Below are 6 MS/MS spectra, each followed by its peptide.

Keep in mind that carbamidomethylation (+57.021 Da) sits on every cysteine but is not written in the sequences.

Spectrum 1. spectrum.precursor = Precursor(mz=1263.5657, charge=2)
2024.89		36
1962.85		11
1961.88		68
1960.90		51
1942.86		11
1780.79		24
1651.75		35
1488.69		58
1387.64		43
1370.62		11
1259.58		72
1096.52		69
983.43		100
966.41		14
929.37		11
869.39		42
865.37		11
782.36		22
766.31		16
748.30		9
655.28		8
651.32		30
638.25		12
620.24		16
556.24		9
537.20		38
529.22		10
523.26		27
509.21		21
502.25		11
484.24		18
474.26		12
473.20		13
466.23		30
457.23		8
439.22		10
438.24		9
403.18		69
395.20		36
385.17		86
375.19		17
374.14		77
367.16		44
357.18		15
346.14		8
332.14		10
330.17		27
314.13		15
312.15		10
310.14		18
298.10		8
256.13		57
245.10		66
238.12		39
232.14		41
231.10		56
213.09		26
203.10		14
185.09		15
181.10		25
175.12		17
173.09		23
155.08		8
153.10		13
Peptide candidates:
1. ATTEVPM(+15.99)EYTQYINSMQQYGR (99%)
Molecular formula: C108H164N28O38S2; Theoretical neutral mass: 2525.1203 Da; Bond coverage: 17 of 20; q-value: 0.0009; Observed mass: 2525.117 Da
Fragment annotation:
2024.89		36 [y16]
1962.85		11 [?]
1961.88		68 [?]
1960.90		51 [y16-CH4SO]
1942.86		11 [?]
1780.79		24 [y14]
1651.75		35 [y13]
1488.69		58 [y12]
1387.64		43 [y11]
1370.62		11 [y11-NH3]
1259.58		72 [y10]
1096.52		69 [y9]
983.43		100 [y8]
966.41		14 [y8-NH3]
929.37		11 [?]
869.39		42 [y7]
865.37		11 [?]
782.36		22 [y6]
766.31		16 [internal PM(+15.99)EYTQ]
748.30		9 [?]
655.28		8 [?]
651.32		30 [y5]
638.25		12 [internal PM(+15.99)EYT]
620.24		16 [?]
556.24		9 [internal YTQY]
537.20		38 [internal PM(+15.99)EY]
529.22		10 [?]
523.26		27 [y4]
509.21		21 [?]
502.25		11 [b5]
484.24		18 [b5-H2O]
474.26		12 [a5]
473.20		13 [internal EVPM(+15.99)]
466.23		30 [?]
457.23		8 [?]
439.22		10 [?]
438.24		9 [?]
403.18		69 [b4]
395.20		36 [y3]
385.17		86 [b4-H2O]
375.19		17 [a4]
374.14		77 [internal PM(+15.99)E]
367.16		44 [?]
357.18		15 [?]
346.14		8 [?]
332.14		10 [internal TTE]
330.17		27 [internal TEV]
314.13		15 [internal TTE-H2O]
312.15		10 [internal TEV-H2O]
310.14		18 [?]
298.10		8 [?]
256.13		57 [b3-H2O]
245.10		66 [internal PM(+15.99)]
238.12		39 [?]
232.14		41 [y2]
231.10		56 [internal TE]
213.09		26 [internal TE-H2O]
203.10		14 [internal TT]
185.09		15 [internal TT-H2O]
181.10		25 [?]
175.12		17 [y1]
173.09		23 [b2]
155.08		8 [b2-H2O]
153.10		13 [?]

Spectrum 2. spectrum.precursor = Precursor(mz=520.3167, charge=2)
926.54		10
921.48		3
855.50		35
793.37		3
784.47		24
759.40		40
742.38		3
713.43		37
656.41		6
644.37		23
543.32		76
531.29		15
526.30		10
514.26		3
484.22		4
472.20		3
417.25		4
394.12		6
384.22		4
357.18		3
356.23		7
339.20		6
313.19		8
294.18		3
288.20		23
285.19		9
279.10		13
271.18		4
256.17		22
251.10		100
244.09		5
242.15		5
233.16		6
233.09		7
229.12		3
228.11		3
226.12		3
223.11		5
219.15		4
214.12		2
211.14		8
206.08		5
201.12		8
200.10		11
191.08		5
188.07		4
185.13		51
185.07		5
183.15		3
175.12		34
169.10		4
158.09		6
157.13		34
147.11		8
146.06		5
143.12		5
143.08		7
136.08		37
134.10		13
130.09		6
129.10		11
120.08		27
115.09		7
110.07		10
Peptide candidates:
1. LAAAGLPASLR (99%)
Molecular formula: C46H82N14O13; Theoretical neutral mass: 1038.6186 Da; Bond coverage: 8 of 10; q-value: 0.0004; Observed mass: 1038.619 Da
Fragment annotation:
926.54		10 [y10]
921.48		3 [?]
855.50		35 [y9]
793.37		3 [?]
784.47		24 [y8]
759.40		40 [?]
742.38		3 [?]
713.43		37 [y7]
656.41		6 [y6]
644.37		23 [?]
543.32		76 [y5]
531.29		15 [?]
526.30		10 [y5-NH3]
514.26		3 [?]
484.22		4 [?]
472.20		3 [?]
417.25		4 [?]
394.12		6 [?]
384.22		4 [b5]
357.18		3 [?]
356.23		7 [a5]
339.20		6 [internal AGLP]
313.19		8 [internal AAGL]
294.18		3 [?]
288.20		23 [y2]
285.19		9 [?]
279.10		13 [?]
271.18		4 [y2-NH3]
256.17		22 [b3]
251.10		100 [?]
244.09		5 [?]
242.15		5 [internal AGL]
233.16		6 [?]
233.09		7 [?]
229.12		3 [?]
228.11		3 [?]
226.12		3 [?]
223.11		5 [?]
219.15		4 [?]
214.12		2 [internal AAA]
211.14		8 [internal LP]
206.08		5 [?]
201.12		8 [internal SL]
200.10		11 [internal AAG]
191.08		5 [?]
188.07		4 [?]
185.13		51 [b2]
185.07		5 [?]
183.15		3 [internal LP-CO]
175.12		34 [y1]
169.10		4 [internal PA]
158.09		6 [y1-NH3]
157.13		34 [a2]
147.11		8 [?]
146.06		5 [?]
143.12		5 [?]
143.08		7 [internal AA]
136.08		37 [?]
134.10		13 [?]
130.09		6 [?]
129.10		11 [?]
120.08		27 [?]
115.09		7 [internal AA-CO]
110.07		10 [?]

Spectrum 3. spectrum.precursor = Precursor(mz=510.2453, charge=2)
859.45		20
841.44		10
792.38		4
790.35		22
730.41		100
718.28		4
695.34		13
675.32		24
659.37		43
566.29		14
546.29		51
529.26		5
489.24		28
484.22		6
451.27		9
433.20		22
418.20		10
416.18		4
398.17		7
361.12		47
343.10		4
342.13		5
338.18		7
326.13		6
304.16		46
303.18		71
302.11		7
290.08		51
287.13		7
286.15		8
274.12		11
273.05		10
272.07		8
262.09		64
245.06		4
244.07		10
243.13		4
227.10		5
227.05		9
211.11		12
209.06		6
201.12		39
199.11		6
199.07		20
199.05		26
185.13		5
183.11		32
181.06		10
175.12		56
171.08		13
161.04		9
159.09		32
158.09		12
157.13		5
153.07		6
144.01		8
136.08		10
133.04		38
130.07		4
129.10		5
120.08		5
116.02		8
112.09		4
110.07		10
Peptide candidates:
1. CEALLEER (99%)
Molecular formula: C41H70N12O16S; Theoretical neutral mass: 1018.4753 Da; Bond coverage: 7 of 7; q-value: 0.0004; Observed mass: 1018.476 Da
Fragment annotation:
859.45		20 [y7]
841.44		10 [y7-H2O]
792.38		4 [?]
790.35		22 [?]
730.41		100 [y6]
718.28		4 [?]
695.34		13 [?]
675.32		24 [?]
659.37		43 [y5]
566.29		14 [?]
546.29		51 [y4]
529.26		5 [y4-NH3]
489.24		28 [?]
484.22		6 [?]
451.27		9 [?]
433.20		22 [y3]
418.20		10 [?]
416.18		4 [y3-NH3]
398.17		7 [?]
361.12		47 [b3]
343.10		4 [b3-H2O]
342.13		5 [?]
338.18		7 [?]
326.13		6 [?]
304.16		46 [y2]
303.18		71 [?]
302.11		7 [?]
290.08		51 [b2]
287.13		7 [y2-NH3]
286.15		8 [y2-H2O]
274.12		11 [?]
273.05		10 [?]
272.07		8 [b2-H2O]
262.09		64 [a2]
245.06		4 [?]
244.07		10 [?]
243.13		4 [internal LE]
227.10		5 [?]
227.05		9 [?]
211.11		12 [?]
209.06		6 [?]
201.12		39 [?]
199.11		6 [?]
199.07		20 [?]
199.05		26 [?]
185.13		5 [internal AL]
183.11		32 [?]
181.06		10 [?]
175.12		56 [y1]
171.08		13 [?]
161.04		9 [?]
159.09		32 [?]
158.09		12 [y1-NH3]
157.13		5 [internal AL-CO]
153.07		6 [?]
144.01		8 [?]
136.08		10 [?]
133.04		38 [a1]
130.07		4 [?]
129.10		5 [?]
120.08		5 [?]
116.02		8 [?]
112.09		4 [Imm-R-NH3]
110.07		10 [?]

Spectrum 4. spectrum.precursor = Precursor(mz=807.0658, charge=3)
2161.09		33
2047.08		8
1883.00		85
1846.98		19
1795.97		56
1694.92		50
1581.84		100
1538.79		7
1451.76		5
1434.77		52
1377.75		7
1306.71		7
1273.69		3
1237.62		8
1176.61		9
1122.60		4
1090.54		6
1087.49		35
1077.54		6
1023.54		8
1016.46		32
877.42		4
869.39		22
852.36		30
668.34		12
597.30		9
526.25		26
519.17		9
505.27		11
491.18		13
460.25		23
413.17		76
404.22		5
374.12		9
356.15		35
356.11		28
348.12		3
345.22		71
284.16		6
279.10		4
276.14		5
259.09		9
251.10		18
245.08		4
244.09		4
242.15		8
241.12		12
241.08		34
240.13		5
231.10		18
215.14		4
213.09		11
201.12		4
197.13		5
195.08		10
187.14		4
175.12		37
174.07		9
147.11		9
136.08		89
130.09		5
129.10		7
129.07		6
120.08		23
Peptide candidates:
1. EEDYSTLFGAIVSIYRDDGIR (99%)
Molecular formula: C107H163N27O37; Theoretical neutral mass: 2418.1703 Da; Bond coverage: 12 of 20; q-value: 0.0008; Observed mass: 2418.176 Da
Fragment annotation:
2161.09		33 [y19]
2047.08		8 [?]
1883.00		85 [y17]
1846.98		19 [?]
1795.97		56 [y16]
1694.92		50 [y15]
1581.84		100 [y14]
1538.79		7 [?]
1451.76		5 [?]
1434.77		52 [y13]
1377.75		7 [y12]
1306.71		7 [y11]
1273.69		3 [?]
1237.62		8 [?]
1176.61		9 [y10-NH3]
1122.60		4 [?]
1090.54		6 [?]
1087.49		35 [?]
1077.54		6 [y9-NH3]
1023.54		8 [y18^2]
1016.46		32 [?]
877.42		4 [y7-NH3]
869.39		22 [?]
852.36		30 [?]
668.34		12 [?]
597.30		9 [?]
526.25		26 [?]
519.17		9 [b4-H2O]
505.27		11 [?]
491.18		13 [?]
460.25		23 [y4]
413.17		76 [?]
404.22		5 [?]
374.12		9 [b3]
356.15		35 [?]
356.11		28 [b3-H2O]
348.12		3 [?]
345.22		71 [y3]
284.16		6 [?]
279.10		4 [internal DY]
276.14		5 [internal FGA]
259.09		9 [b2]
251.10		18 [internal YS]
245.08		4 [internal ED]
244.09		4 [?]
242.15		8 [internal GAI]
241.12		12 [?]
241.08		34 [b2-H2O]
240.13		5 [?]
231.10		18 [a2]
215.14		4 [internal TL]
213.09		11 [?]
201.12		4 [internal SI]
197.13		5 [internal TL-H2O]
195.08		10 [?]
187.14		4 [internal TL-CO]
175.12		37 [y1]
174.07		9 [?]
147.11		9 [?]
136.08		89 [Imm-Y]
130.09		5 [?]
129.10		7 [?]
129.07		6 [internal GA]
120.08		23 [Imm-F]

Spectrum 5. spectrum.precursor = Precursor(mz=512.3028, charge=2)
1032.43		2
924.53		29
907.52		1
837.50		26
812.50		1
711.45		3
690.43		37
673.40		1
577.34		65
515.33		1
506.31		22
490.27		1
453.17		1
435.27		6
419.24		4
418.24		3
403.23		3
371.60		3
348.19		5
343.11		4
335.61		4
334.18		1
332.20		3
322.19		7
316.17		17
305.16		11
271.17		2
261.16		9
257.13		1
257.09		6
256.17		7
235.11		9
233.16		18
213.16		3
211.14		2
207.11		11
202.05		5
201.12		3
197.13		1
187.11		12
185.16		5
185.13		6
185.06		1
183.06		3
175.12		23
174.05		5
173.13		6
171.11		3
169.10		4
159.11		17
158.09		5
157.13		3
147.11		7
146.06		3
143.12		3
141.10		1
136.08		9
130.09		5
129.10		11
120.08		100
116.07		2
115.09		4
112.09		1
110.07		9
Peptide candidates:
1. VSFLAALFR (99%)
Molecular formula: C50H78N12O11; Theoretical neutral mass: 1022.5913 Da; Bond coverage: 8 of 8; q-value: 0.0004; Observed mass: 1022.591 Da
Fragment annotation:
1032.43		2 [?]
924.53		29 [y8]
907.52		1 [?]
837.50		26 [y7]
812.50		1 [?]
711.45		3 [?]
690.43		37 [y6]
673.40		1 [y6-NH3]
577.34		65 [y5]
515.33		1 [?]
506.31		22 [y4]
490.27		1 [?]
453.17		1 [?]
435.27		6 [y3]
419.24		4 [?]
418.24		3 [y3-NH3]
403.23		3 [internal FLAA]
371.60		3 [?]
348.19		5 [internal SFL]
343.11		4 [?]
335.61		4 [?]
334.18		1 [b3]
332.20		3 [internal FLA]
322.19		7 [y2]
316.17		17 [b3-H2O]
305.16		11 [y2-NH3]
271.17		2 [?]
261.16		9 [internal FL]
257.13		1 [?]
257.09		6 [?]
256.17		7 [internal LAA]
235.11		9 [internal SF]
233.16		18 [internal FL-CO]
213.16		3 [?]
211.14		2 [?]
207.11		11 [internal SF-CO]
202.05		5 [?]
201.12		3 [?]
197.13		1 [?]
187.11		12 [b2]
185.16		5 [?]
185.13		6 [internal LA]
185.06		1 [?]
183.06		3 [?]
175.12		23 [y1]
174.05		5 [?]
173.13		6 [?]
171.11		3 [?]
169.10		4 [b2-H2O]
159.11		17 [a2]
158.09		5 [y1-NH3]
157.13		3 [internal LA-CO]
147.11		7 [?]
146.06		3 [?]
143.12		3 [?]
141.10		1 [?]
136.08		9 [?]
130.09		5 [?]
129.10		11 [?]
120.08		100 [Imm-F]
116.07		2 [?]
115.09		4 [?]
112.09		1 [Imm-R-NH3]
110.07		9 [?]

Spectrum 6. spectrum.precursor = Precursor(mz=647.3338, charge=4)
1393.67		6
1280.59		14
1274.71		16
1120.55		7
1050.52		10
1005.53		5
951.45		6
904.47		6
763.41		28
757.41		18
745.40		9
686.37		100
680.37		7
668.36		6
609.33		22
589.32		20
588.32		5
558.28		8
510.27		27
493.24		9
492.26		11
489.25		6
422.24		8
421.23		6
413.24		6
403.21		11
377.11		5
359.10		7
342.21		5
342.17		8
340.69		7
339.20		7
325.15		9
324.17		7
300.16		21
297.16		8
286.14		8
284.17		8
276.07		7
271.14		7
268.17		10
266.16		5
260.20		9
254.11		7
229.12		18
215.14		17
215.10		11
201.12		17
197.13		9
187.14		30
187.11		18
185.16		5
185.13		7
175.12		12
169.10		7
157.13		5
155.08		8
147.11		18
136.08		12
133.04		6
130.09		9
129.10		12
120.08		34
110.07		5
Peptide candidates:
1. QAAAPAVATIADILCDTFAPPAHHK (99%)
Molecular formula: C115H180N32O34S; Theoretical neutral mass: 2585.3060 Da; Bond coverage: 15 of 24; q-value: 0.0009; Observed mass: 2585.306 Da
Fragment annotation:
1393.67		6 [y12]
1280.59		14 [y11]
1274.71		16 [?]
1120.55		7 [y10]
1050.52		10 [?]
1005.53		5 [y9]
951.45		6 [?]
904.47		6 [y8]
763.41		28 [b9-H2O]
757.41		18 [y7]
745.40		9 [?]
686.37		100 [y6]
680.37		7 [b8]
668.36		6 [?]
609.33		22 [b7]
589.32		20 [y5]
588.32		5 [?]
558.28		8 [?]
510.27		27 [b6]
493.24		9 [b6-NH3]
492.26		11 [?]
489.25		6 [?]
422.24		8 [?]
421.23		6 [y3]
413.24		6 [internal IADI]
403.21		11 [internal PPAH]
377.11		5 [internal CDT]
359.10		7 [internal CDT-H2O]
342.21		5 [?]
342.17		8 [?]
340.69		7 [?]
339.20		7 [internal APAV]
325.15		9 [b4-NH3]
324.17		7 [b4-H2O]
300.16		21 [internal IAD]
297.16		8 [?]
286.14		8 [?]
284.17		8 [y2]
276.07		7 [internal CD]
271.14		7 [b3]
268.17		10 [internal PAV]
266.16		5 [y2-H2O]
260.20		9 [?]
254.11		7 [b3-NH3]
229.12		18 [internal DI]
215.14		17 [internal TI]
215.10		11 [?]
201.12		17 [internal DI-CO]
197.13		9 [internal TI-H2O]
187.14		30 [internal TI-CO]
187.11		18 [?]
185.16		5 [?]
185.13		7 [internal IA]
175.12		12 [?]
169.10		7 [internal AP]
157.13		5 [internal IA-CO]
155.08		8 [?]
147.11		18 [y1]
136.08		12 [?]
133.04		6 [Imm-C(cam)]
130.09		9 [y1-NH3]
129.10		12 [y1-H2O]
120.08		34 [Imm-F]
110.07		5 [Imm-H]

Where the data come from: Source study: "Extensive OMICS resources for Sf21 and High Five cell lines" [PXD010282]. The study's record names Spodoptera frugiperda and Trichoplusia ni. The digesting enzyme was trypsin. Fragment m/z values are singly charged equivalents where a charge could be assigned, and as recorded otherwise.